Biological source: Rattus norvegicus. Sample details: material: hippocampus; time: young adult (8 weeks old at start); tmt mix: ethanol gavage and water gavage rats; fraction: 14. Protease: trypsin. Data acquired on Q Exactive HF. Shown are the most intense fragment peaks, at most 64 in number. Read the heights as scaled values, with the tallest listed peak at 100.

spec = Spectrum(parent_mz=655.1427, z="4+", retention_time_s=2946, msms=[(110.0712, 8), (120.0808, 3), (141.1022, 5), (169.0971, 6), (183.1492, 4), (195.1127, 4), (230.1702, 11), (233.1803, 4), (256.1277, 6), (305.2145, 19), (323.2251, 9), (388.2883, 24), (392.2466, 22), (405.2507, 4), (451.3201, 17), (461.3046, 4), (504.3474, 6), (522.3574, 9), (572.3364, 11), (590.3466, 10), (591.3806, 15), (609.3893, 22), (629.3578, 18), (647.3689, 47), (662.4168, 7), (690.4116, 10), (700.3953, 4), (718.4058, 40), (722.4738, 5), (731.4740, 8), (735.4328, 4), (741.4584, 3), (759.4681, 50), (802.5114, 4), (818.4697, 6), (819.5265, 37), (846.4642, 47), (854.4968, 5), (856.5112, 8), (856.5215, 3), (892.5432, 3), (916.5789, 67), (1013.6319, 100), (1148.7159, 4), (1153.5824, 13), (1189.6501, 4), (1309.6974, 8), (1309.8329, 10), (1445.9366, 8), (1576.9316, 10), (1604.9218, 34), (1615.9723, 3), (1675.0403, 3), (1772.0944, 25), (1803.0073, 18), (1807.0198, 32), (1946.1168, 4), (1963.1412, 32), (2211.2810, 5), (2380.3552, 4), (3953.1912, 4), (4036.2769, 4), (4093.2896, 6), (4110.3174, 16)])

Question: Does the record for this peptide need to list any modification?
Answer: Yes, report a TMTpro tag on the N-terminus, a TMTpro tag on K11 and a TMTpro tag on K18.

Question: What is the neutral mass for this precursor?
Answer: Take the m/z, subtract 1.00728, multiply what remains by 4, and you get 2616.542 Da.

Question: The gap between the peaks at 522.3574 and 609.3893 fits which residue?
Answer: The residue mass of serine (S) is 87.0320, which matches the gap of 87.0319.

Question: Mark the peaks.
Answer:
y1 +K(tmtpro)	451.3201
y2 +A	522.3574
y3 +S	609.3893
y4 +L	722.4738
y5 +P	819.5265
y6 +P	916.5789
y7 +P	1013.6319
y8 +K(tmtpro)	1445.9366
y10^2 +SA	802.5114
y11 +A	1675.0403
y12 +P	1772.0944
b1 +(tmtpro)-S	392.2466
b3 +PT	590.3466
b4 +G	647.3689
b5 +A	718.4058
b6 +Q	846.4642
b11	1604.9218
y2-H2O	504.3474
y3-H2O	591.3806
b3-H2O	572.3364
b4-H2O	629.3578
b5-H2O	700.3953
a2	461.3046
a5	690.4116
a6	818.4697
a11	1576.9316
int(PA-CO)	141.1022
int(PA)	169.0971
int(PP)	195.1127
int(PTG)	256.1277
int(PPPL)	405.2507
int(ASAK(tmtpro))	662.4168
int(PASAK(tmtpro))	759.4681
int(PASAK(tmtpro)P)	856.5215
intact tag	305.2145

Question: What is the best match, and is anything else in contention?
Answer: (tmtpro)-SPTGAQPASAK(tmtpro)PPPLSAK(tmtpro)
Confidence: confident
Other candidates: none found